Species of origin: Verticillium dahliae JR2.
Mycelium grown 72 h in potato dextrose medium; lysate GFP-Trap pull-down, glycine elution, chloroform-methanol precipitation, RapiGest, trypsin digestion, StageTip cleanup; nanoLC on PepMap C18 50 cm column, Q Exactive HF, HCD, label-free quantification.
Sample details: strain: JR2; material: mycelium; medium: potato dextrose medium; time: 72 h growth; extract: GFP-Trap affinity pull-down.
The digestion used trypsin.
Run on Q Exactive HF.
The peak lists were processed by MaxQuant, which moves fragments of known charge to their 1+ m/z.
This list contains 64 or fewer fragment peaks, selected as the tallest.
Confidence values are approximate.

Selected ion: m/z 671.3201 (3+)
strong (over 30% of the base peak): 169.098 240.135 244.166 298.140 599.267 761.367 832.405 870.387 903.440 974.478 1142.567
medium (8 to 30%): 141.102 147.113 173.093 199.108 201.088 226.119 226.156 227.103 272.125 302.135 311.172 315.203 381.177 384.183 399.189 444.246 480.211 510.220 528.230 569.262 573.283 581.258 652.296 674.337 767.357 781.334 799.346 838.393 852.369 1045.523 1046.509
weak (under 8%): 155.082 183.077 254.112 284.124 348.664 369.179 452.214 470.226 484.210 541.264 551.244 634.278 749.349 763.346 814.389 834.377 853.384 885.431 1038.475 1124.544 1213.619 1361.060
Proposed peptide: EAAPEATEAPAAAASTEEAPK (confidence 99%)
Calculated monoisotopic mass: 2010.9382 Da | Mass error: +0.1 ppm | Backbone bonds with an ion: 17 of 20 | Source protein: 14-3-3 domain-containing protein (BJF96_g4740, A0A444S428) | Taxon: Verticillium dahliae | Measured neutral mass: 2010.938 Da
Marked peaks: [(1142.57, "y12+"), (761.37, "y7+"), (832.41, "y8+"), (903.44, "y9+"), (244.17, "y2+"), (599.27, "int PEATEA"), (298.14, "int APE"), (974.48, "y10+"), (169.10, "int AP"), (240.14, "int AAP"), (870.39, "b9+"), (227.10, "int PE"), (674.34, "y6+"), (201.09, "b2+"), (315.20, "y3+"), (1045.52, "y11+"), (799.35, "b8+"), (141.10, "int AP-CO"), (173.09, "a2+"), (573.28, "y5+"), (852.37, "b9-H2O+"), (652.30, "b7-H2O+"), (311.17, "int APAA"), (528.23, "int PEATE"), (569.26, "b6+"), (226.16, "y2-H2O+"), (199.11, "int PE-CO"), (444.25, "y4+"), (781.33, "b8-H2O+"), (480.21, "b5-H2O+"), (399.19, "int PEAT"), (272.13, "b3+"), (302.14, "int EAT"), (147.11, "y1+"), (254.11, "b3-H2O+"), (814.39, "y8-H2O+"), (1038.48, "b11+"), (183.08, "b2-H2O+"), (1124.54, "y12-H2O+"), (551.24, "b6-H2O+"), (284.12, "int EAT-H2O"), (369.18, "b4+"), (885.43, "y9-H2O+"), (749.35, "y16-NH3++"), (1213.62, "y13+"), (541.26, "a6+")]